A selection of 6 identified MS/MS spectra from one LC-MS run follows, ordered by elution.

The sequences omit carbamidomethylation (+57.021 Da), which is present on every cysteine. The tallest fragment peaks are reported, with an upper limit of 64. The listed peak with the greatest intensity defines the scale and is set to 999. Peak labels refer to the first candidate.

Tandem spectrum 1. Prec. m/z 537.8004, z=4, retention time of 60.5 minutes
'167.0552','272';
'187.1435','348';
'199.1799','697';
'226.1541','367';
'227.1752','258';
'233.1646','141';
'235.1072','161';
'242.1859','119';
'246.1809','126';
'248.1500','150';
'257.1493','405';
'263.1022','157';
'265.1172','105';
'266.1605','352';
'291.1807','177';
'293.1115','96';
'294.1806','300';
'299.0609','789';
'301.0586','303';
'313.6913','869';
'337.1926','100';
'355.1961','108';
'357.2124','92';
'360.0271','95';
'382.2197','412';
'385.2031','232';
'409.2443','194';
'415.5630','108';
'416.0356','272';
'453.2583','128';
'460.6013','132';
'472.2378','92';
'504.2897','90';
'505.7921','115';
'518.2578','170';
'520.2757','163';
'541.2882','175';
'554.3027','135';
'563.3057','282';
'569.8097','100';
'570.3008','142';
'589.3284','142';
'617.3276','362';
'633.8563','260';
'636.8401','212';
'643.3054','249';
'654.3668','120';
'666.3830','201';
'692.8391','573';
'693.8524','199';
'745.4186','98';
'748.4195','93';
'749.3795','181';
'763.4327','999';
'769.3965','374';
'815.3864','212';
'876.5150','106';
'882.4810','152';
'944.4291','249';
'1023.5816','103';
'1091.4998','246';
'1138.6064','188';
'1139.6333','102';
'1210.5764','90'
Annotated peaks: y2+ (246.1809), y3+ (409.2443), y5+ (666.3830), y6+ (763.4327), y6++ (382.2197), y7+ (876.5150), y8+ (1023.5816), y9+ (1138.6064), y9++ (569.8097), y10++ (633.8563), y11+++ (460.6013), b2+ (266.1605), b5+ (541.2882), b6+ (654.3668), b7+ (769.3965), b7++ (385.2031), b8+ (882.4810), b9++ (505.7921), b10++ (563.3057), b11++ (636.8401), y4-H2O+ (520.2757), y6-H2O+ (745.4186), b2-H2O+ (248.1500), b10-H2O++ (554.3027), internal PKE (355.1961), internal DLK (357.2124), internal DLKD (472.2378), internal PKEY (518.2578), internal PKEYV (617.3276)
Top candidate: HKAGFLDLKDFLPKEYVK
Certainty: 99%
Lower-ranked matches: none close
Protein: Talin-1 (TLN1, Q9Y490)
Location: 255-272
Taxon: Homo sapiens

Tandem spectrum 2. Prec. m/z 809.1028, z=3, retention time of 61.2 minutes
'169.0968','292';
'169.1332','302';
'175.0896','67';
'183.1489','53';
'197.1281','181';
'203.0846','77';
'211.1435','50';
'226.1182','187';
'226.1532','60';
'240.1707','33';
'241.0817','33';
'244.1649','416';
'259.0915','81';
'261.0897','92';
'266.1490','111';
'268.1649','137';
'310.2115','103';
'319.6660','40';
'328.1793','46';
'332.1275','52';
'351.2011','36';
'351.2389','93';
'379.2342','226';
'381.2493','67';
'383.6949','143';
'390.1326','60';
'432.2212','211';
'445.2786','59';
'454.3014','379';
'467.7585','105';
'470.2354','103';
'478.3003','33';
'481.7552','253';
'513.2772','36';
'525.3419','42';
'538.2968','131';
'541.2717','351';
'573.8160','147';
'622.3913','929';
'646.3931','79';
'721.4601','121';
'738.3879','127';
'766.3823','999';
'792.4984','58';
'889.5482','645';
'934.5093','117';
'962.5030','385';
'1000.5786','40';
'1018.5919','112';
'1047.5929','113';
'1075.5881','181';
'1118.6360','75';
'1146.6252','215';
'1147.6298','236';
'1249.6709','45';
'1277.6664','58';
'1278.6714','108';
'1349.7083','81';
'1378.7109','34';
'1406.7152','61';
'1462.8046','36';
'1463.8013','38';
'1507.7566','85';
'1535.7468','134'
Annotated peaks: y2+ (244.1649), y4+ (454.3014), y5+ (525.3419), y6+ (622.3913), y7+ (721.4601), y8+ (792.4984), y9+ (889.5482), y9++ (445.2786), y10+ (1018.5919), y11+ (1147.6298), y12+ (1278.6714), y13+ (1349.7083), y14+ (1462.8046), b4+ (470.2354), b5+ (541.2717), b6++ (319.6660), b7+ (766.3823), b7++ (383.6949), b8++ (432.2212), b9+ (962.5030), b9++ (481.7552), b10+ (1075.5881), b10++ (538.2968), b11+ (1146.6252), b11++ (573.8160), b12+ (1277.6664), b13+ (1406.7152), b14+ (1535.7468), y2-H2O+ (226.1532), y10-H2O+ (1000.5786), a5+ (513.2772), a7+ (738.3879), a9+ (934.5093), a10+ (1047.5929), a11+ (1118.6360), a12+ (1249.6709), a13+ (1378.7109), a14+ (1507.7566), internal AP (169.0968), internal PV-CO (169.1332), internal AM-CO (175.0896), internal PL-CO (183.1489), internal PV (197.1281), internal AM (203.0846), internal PL (211.1435), internal PQ (226.1182), internal EE-H2O (241.0817), internal EE (259.0915), internal ME (261.0897), internal PAP (266.1490), internal PAV (268.1649), internal PVI (310.2115), internal AME (332.1275), internal PAPL (379.2342), internal PVIA (381.2493), internal MEE (390.1326), y14+ isotope (1463.8013)
Top candidate: RSPEAPQPVIAMEEPAVPAPLPK via the M+1 peak
Certainty: 90%
Lower-ranked matches: none close
Protein: Hematopoietic lineage cell-specific protein (HCLS1, P14317)
Location: 274-296
Taxon: Homo sapiens

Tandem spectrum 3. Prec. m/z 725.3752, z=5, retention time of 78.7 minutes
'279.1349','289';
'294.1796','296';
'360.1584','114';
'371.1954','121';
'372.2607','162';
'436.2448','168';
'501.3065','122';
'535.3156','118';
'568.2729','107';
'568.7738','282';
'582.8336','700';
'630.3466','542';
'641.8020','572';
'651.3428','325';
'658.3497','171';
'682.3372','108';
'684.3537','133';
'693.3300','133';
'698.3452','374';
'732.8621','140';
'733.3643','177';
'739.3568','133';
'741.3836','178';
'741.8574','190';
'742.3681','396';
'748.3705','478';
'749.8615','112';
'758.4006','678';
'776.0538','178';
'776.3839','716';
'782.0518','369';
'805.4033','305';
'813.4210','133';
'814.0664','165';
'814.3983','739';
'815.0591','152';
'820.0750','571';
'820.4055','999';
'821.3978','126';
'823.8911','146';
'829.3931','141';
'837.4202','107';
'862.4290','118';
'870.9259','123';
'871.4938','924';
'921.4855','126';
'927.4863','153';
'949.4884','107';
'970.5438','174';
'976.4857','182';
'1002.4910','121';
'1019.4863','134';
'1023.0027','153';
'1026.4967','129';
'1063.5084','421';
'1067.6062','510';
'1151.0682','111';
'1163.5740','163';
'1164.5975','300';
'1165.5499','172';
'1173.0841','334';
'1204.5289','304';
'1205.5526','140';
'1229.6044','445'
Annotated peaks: y3+ (372.2607), y4+ (501.3065), y5+ (630.3466), y6+ (758.4006), y7+ (871.4938), y7++ (436.2448), y8+ (970.5438), y9+ (1067.6062), y10++ (582.8336), b7+ (820.4055), b10++ (568.2729), b11++ (641.8020), b12++ (698.3452), b13++ (741.8574), b19+++ (748.3705), b20+++ (782.0518), b21++ (1229.6044), b21+++ (820.0750), y6-NH3+ (741.3836), y6-NH3++ (371.1954), b9-H2O+ (1002.4910), b13-H2O++ (732.8621), b13-NH3++ (733.3643), b14-H2O++ (814.3983), b15-H2O++ (870.9259), b20-H2O++ (1163.5740), internal PPV (294.1796), b10++ isotope (568.7738)
Top candidate: KYEGGRELSDFISYLQREATNPPVIQEEKPK via the M+1 peak
Certainty: 90%
Lower-ranked matches: none close
Protein: Protein disulfide-isomerase A3 (PDIA3, P30101)
Location: 466-496
Taxon: Homo sapiens

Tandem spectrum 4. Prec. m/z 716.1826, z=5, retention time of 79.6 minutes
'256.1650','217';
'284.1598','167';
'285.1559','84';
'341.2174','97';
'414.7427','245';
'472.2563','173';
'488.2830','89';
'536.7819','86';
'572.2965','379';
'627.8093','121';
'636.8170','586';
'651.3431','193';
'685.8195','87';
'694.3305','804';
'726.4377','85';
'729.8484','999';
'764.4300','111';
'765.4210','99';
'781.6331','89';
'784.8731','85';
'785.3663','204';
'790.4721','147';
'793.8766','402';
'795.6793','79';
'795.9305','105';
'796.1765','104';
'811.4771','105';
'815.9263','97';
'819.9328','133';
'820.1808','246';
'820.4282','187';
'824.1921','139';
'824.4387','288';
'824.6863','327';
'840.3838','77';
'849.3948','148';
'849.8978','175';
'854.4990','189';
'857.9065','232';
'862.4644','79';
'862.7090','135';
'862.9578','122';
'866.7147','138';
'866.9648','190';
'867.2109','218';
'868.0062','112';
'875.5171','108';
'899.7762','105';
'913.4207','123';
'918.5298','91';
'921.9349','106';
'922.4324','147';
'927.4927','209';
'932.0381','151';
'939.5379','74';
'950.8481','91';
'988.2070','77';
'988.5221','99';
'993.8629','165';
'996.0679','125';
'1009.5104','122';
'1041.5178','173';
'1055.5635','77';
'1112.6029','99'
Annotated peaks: y7++ (414.7427), y8++ (472.2563), y9++ (536.7819), y10++ (572.2965), y11++ (636.8170), y12++ (694.3305), y13++ (729.8484), y14++ (793.8766), y15++ (857.9065), y16++ (921.9349), y25+++ (950.8481), y26+++ (993.8629), b3+ (284.1598), b15++ (811.4771), b16++ (868.0062), b17++ (932.0381), b18++ (996.0679), y11-H2O++ (627.8093), y12-NH3++ (685.8195), y14-H2O++ (784.8731), y14-NH3++ (785.3663), y15-NH3++ (849.3948), y16-NH3++ (913.4207), a3+ (256.1650), internal GLN (285.1559), y15-NH3++ isotope (849.8978), y16++ isotope (922.4324)
Top candidate: [Acetyl]-AGLNSLEAVKRKIQALQQQADEAEDRAQGLQR
Certainty: 90%
Lower-ranked matches: none close
Protein: Tropomyosin alpha-4 chain (TPM4, P67936)
Location: 2-33
Taxon: Homo sapiens

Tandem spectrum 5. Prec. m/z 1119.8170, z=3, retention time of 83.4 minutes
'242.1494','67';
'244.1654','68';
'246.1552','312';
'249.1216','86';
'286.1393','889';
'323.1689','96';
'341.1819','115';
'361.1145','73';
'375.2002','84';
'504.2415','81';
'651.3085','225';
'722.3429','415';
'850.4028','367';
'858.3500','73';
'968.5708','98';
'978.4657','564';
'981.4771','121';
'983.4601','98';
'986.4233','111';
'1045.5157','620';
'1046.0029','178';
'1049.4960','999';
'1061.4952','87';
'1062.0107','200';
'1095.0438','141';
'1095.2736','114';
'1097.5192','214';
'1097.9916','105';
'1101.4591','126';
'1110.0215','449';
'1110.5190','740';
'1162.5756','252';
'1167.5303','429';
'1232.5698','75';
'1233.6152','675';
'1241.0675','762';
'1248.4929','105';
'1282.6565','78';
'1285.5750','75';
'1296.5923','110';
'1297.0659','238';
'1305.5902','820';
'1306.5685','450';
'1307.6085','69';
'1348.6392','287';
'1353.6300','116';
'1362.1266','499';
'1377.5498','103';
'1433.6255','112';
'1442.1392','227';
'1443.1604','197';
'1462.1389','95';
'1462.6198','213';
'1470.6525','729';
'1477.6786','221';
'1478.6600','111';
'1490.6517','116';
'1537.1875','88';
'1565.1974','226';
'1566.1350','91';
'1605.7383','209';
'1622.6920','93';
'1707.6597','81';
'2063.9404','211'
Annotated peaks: y2+ (246.1552), y3+ (375.2002), y4+ (504.2415), y5+ (651.3085), y6+ (722.3429), y7+ (850.4028), y8+ (978.4657), y9+ (1049.4960), y10+ (1162.5756), y11+ (1233.6152), y12+ (1348.6392), y13+ (1477.6786), y14+ (1605.7383), y19++ (1110.0215), y20++ (1167.5303), y21++ (1241.0675), y22++ (1305.5902), y23++ (1362.1266), y24++ (1442.1392), y25++ (1470.6525), b3+ (286.1393), y21-NH3++ (1232.5698), y22-H2O++ (1296.5923), y22-NH3++ (1297.0659), y23-NH3++ (1353.6300), y24-NH3++ (1433.6255), y25-NH3++ (1462.1389), b8-H2O+ (858.3500), internal DGMG (361.1145), y19++ isotope (1110.5190)
Top candidate: LDGMGCLEFDEERAQQEDALAQQAFEEAR via the M+1 peak
Certainty: 90%
Lower-ranked matches: none close
Protein: Core-binding factor subunit beta (CBFB, Q13951)
Location: 119-147
Taxon: Homo sapiens

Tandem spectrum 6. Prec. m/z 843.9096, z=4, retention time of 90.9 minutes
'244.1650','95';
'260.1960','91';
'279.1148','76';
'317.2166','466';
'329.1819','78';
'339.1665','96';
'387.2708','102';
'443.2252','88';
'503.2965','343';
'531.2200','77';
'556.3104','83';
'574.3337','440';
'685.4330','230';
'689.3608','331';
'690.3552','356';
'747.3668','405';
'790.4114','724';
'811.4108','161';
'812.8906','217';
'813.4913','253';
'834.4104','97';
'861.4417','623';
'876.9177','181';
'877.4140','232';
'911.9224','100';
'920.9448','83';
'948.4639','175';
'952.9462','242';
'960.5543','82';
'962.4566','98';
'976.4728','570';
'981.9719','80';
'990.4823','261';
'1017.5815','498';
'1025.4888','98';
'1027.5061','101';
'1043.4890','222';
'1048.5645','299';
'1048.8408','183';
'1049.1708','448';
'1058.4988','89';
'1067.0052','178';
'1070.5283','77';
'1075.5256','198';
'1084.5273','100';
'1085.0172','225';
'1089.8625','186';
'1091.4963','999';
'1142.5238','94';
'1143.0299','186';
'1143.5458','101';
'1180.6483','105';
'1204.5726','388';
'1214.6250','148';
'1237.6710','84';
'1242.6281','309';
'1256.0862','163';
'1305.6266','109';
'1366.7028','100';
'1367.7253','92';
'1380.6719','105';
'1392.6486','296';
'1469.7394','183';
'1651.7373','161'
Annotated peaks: y2+ (260.1960), y3+ (317.2166), y4+ (503.2965), y5+ (574.3337), y6+ (689.3608), y7+ (790.4114), y8+ (861.4417), y9+ (976.4728), y10+ (1091.4963), y11+ (1204.5726), y12+ (1305.6266), y13+ (1392.6486), y15+ (1651.7373), y22+++ (834.4104), y28+++ (1048.8408), b4+ (443.2252), b5+ (556.3104), b13+ (1469.7394), b17++ (990.4823), b19++ (1084.5273), b22++ (1256.0862), b17-NH3++ (981.9719), b18-NH3++ (1025.4888), b19-H2O++ (1075.5256), internal LSQ (329.1819), y28+++ isotope (1049.1708)
Top candidate: NLSQILSDREEIAHNMQSTLDDATDAWGIK via the M+1 peak
Certainty: 90%
Lower-ranked matches: none close
Protein: Stomatin (STOM, P27105)
Location: 159-188
Taxon: Homo sapiens

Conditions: The analysed material came from Homo sapiens. Conditions of this sample: clinical group: rheumatoid arthritis; material: CD8+ T cells; method: LC-MS/MS Q Exactive. Enzymatic digestion was performed using trypsin. Peptides were fragmented with HCD.